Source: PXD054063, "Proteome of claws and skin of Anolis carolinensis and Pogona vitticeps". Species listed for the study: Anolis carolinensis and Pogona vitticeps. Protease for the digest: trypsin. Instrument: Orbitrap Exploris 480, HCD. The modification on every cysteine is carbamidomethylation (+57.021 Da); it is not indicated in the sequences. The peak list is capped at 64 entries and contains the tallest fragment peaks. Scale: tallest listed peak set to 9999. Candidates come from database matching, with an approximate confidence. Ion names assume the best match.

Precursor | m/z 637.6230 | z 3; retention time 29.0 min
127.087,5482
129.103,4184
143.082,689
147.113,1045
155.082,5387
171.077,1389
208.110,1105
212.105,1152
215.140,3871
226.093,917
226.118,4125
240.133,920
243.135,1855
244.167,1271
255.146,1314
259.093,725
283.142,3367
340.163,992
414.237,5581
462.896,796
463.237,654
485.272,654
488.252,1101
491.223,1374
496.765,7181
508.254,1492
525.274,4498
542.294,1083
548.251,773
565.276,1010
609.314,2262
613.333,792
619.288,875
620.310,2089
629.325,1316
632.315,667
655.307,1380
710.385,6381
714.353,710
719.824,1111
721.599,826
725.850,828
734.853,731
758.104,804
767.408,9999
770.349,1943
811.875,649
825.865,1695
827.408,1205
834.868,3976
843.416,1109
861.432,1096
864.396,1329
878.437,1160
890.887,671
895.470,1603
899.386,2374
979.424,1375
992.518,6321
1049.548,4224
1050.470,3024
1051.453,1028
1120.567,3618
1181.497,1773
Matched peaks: 129.10 (y1-H2O); 147.11 (y1); 215.14 (a2); 243.14 (b2); 655.31 (y11^2); 719.82 (y12^2); 770.35 (y13^2); 825.87 (y14-H2O^2); 834.87 (y14^2); 864.40 (y7); 890.89 (y15-NH3^2); 899.39 (y15^2); 979.42 (y8); 1050.47 (y9); 1181.50 (y10)
Possible peptides:
#1 LEETEKMADES(+27.99)ERGMK - 80%
Precursor neutral mass: 1909.847 Da